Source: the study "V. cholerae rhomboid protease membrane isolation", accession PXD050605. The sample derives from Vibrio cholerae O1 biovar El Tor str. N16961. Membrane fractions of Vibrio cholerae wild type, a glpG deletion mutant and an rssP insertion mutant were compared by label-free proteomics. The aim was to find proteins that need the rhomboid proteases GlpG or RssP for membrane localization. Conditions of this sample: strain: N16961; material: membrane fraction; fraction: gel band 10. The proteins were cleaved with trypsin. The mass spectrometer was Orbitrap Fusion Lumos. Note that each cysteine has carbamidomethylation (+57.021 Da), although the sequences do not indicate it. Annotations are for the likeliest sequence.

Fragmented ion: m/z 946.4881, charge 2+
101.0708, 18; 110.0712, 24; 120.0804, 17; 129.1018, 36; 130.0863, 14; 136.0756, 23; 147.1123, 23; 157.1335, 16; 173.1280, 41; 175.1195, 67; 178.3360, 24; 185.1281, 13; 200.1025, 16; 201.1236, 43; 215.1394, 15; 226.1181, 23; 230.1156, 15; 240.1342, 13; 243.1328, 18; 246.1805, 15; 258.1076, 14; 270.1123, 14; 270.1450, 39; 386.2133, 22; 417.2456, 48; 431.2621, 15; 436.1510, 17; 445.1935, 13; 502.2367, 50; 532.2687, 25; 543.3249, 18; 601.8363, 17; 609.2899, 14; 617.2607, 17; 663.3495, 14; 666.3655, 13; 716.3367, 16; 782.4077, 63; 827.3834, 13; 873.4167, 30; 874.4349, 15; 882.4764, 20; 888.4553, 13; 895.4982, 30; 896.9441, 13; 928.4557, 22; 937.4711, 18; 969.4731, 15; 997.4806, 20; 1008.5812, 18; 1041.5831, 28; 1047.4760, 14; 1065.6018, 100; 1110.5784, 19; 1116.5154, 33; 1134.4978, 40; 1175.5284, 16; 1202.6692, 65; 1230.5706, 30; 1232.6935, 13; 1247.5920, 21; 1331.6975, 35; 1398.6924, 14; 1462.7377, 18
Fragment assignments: {"y1": 175.1195, "y3": 417.2456, "y4": 532.2687, "y6": 782.4077, "y7": 895.4982, "y8": 1008.5812, "y9": 1065.6018, "y10": 1202.6692, "y10²⁺": 601.8363, "y11": 1331.6975, "y11²⁺": 666.3655, "y12": 1462.7377, "y16²⁺": 896.9441, "b2": 201.1236, "b8": 827.3834, "b10": 997.4806, "b11": 1110.5784, "y16-NH3²⁺": 888.4553, "b3-H2O": 240.1342, "a2": 173.1280, "parent-H2O²⁺": 937.4711, "internal LE-CO": 215.1394, "internal TGA": 230.1156, "internal LE": 243.1328, "imm H": 110.0712}
Interpretation: VTGATMEHGLLHIDLER (0.99)
Modified residues: none
Calculated mass: 1890.9622 Da
Error: -0.3 ppm
From protein: 16 kDa heat shock protein A (VC_0018, Q9KVX0)
Position in protein: 107-123